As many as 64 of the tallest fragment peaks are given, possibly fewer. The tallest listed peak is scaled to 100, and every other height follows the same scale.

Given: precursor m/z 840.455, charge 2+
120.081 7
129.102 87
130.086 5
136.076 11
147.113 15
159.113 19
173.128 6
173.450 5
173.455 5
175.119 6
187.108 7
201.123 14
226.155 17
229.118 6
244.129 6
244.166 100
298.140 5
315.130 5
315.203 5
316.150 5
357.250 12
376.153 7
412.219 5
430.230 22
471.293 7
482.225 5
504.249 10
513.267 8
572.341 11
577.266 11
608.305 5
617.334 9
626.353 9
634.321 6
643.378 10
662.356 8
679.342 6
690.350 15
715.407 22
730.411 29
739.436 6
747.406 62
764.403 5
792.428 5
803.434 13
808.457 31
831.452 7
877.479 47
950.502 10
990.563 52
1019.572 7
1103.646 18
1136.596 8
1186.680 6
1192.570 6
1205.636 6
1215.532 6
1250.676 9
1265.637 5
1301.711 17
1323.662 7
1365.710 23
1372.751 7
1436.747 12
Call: SVKDM(+15.99)ILFSATNLPK
Reliability: 0.99
Intensity explained: 85%
Protein: Fumarate hydratase class I / tartrate dehydratase, alpha subunit (SMUL_1680, A0AA86ANP5)
Organism: Sulfurospirillum multivorans
Measured neutral mass: 1678.895 Da
Residues whose order the peaks leave open: S1-V2
Labelled peaks: F immonium 120.081 | y1-H2O 129.102 | y1-NH3 130.086 | y1 147.113 | a2 159.113 | b2 187.108 | y2-H2O 226.155 | KD internal 244.129 | y2 244.166 | b3 315.203 | y3 357.250 | DM(+15.99)I internal 376.153 | b4-H2O 412.219 | b4 430.230 | y4 471.293 | KDM(+15.99)I internal 504.249 | b5-CH4SO 513.267 | y5 572.341 | b5 577.266 | y11-NH3^2 617.334 | y6-NH3 626.353 | y6 643.378 | a6 662.356 | b6 690.350 | y13-CH4SO^2 715.407 | y7 730.411 | b7-CH4SO 739.436 | y13^2 747.406 | b7 803.434 | p-CH4SO^2 808.457 | p-H2O^2 831.452 | y8 877.479 | b8 950.502 | y9 990.563 | y10 1103.646 | y11-CH4SO 1186.680 | y11 1250.676 | y12-CH4SO 1301.711 | b12 1323.662 | y12 1365.710 | b13-CH4SO 1372.751 | b13 1436.747

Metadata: The study covers Sulfurospirillum multivorans and Sulfurospirillum cavolei NBRC 109482. Experimental condition: material: cells; extract: crude extract, short SDS gel cleanup. Protease: trypsin. Fragment spectra were generated by HCD and measured on Orbitrap Fusion.